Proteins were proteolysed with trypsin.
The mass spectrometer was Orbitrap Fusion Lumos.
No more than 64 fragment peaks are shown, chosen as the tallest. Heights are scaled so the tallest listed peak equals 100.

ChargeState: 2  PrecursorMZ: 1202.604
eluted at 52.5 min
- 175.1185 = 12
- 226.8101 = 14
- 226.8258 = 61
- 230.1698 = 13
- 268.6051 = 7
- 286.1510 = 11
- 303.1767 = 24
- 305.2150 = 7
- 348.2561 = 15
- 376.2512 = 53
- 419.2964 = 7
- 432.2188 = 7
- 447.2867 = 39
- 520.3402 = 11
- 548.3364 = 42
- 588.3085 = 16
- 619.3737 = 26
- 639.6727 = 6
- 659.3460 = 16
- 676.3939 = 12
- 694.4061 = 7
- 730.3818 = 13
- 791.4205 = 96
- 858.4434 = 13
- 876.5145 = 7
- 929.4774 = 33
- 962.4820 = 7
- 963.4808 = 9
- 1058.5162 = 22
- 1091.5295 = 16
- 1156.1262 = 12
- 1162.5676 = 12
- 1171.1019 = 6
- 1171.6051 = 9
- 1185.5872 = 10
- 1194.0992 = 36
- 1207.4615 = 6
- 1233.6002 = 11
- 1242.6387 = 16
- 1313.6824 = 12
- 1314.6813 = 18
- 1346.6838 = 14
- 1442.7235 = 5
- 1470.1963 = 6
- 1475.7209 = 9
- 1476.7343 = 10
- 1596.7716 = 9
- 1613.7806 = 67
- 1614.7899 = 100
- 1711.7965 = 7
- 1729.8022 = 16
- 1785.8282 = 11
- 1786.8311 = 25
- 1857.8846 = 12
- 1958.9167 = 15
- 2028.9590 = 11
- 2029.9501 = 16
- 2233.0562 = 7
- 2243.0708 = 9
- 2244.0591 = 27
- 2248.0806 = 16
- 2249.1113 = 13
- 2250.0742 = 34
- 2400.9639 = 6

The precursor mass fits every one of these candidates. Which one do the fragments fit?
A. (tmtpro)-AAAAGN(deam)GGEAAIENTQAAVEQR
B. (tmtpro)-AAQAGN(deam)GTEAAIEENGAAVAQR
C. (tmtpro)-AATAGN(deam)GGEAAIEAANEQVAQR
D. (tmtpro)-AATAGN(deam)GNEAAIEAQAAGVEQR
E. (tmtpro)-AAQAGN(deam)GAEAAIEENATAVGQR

Answer: D

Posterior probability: 0.99
Fragment ions: 175.1185 [y1] | 286.1510 [y2-NH3] | 303.1767 [y2] | 305.2150 [tag ion] | 348.2561 [a1] | 376.2512 [b1] | 419.2964 [a2] | 432.2188 [y3] | 447.2867 [b2] | 520.3402 [a3] | 548.3364 [b3] | 588.3085 [y5] | 619.3737 [b4] | 659.3460 [y6] | 676.3939 [b5] | 730.3818 [y7] | 791.4205 [b6] | 858.4434 [y8] | 929.4774 [y9] | 962.4820 [b8] | 1058.5162 [y10] | 1091.5295 [b9] | 1162.5676 [b10] | 1171.6051 [y11] | 1194.0992 [precursor-NH3++] | 1233.6002 [b11] | 1242.6387 [y12] | 1313.6824 [y13] | 1314.6813 [y13 iso1] | 1346.6838 [b12] | 1442.7235 [y14] | 1475.7209 [b13] | 1476.7343 [b13 iso1] | 1596.7716 [y16-NH3] | 1613.7806 [y16] | 1614.7899 [y16 iso1] | 1711.7965 [y17-NH3] | 1785.8282 [y18] | 2028.9590 [y21] | 2029.9501 [y21 iso1]